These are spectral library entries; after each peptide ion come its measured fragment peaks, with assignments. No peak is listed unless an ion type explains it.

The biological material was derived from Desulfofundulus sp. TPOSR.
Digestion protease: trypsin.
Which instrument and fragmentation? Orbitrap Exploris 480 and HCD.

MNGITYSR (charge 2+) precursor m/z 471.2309
104.053   63 imm(M); 136.077   3 imm(Y); 158.092   1 y1-NH3; 172.073   5 internal NG; 175.119   7 y1; 218.097   3 a2
223.108   2 internal YS-CO; 229.065   10 b2-NH3; 237.125   2 internal TY-CO; 245.124   4 y2-NH3; 246.092   15 b2; 251.105   3 internal YS
262.152   7 y2; 265.120   1 internal TY; 285.104   3 b3-H2O; 285.159   3 internal NGI; 286.088   3 b3-NH3; 303.113   20 b3
408.192   3 y3-NH3; 425.216   15 y3; 462.227   3 parent-H2O 2+; 462.719   2 parent-NH3 2+; 508.255   3 y4-H2O; 526.264   100 y4
639.350   12 y5; 678.361   2 y6-H2O; 679.350   2 y6-NH3; 696.370   75 y6; 793.386   14 y7-NH3; 810.414   52 y7
Estimated confidence: near certain

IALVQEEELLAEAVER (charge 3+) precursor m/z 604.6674
102.056   22 imm(E); 157.134   12 a2; 173.094   8 internal AE-CO; 175.121   13 y1; 185.130   28 b2; 201.088   11 internal AE
298.214   7 b3; 397.287   8 b4; 403.234   21 y3; 474.266   40 y4; 674.349   100 y6; 787.427   33 y7
841.429   10 y15-NH3 2+; 912.476   44 b8; 1025.555   20 b9
Estimated confidence: near certain

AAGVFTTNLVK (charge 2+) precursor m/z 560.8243
115.087   26 a2; 120.081   23 imm(F); 129.103   55 y1-H2O; 130.087   6 y1-NH3; 143.082   32 b2; 147.114   15 y1
200.104   45 b3; 203.104   4 internal TT; 228.136   8 internal NL; 271.178   37 a4; 299.174   8 b4; 329.185   5 internal TNL
359.273   8 y3; 430.235   8 internal TTNL; 574.364   12 y5; 675.409   37 y6; 804.470   7 y7-H2O; 822.478   100 y7
978.569   35 y9
Estimated confidence: near certain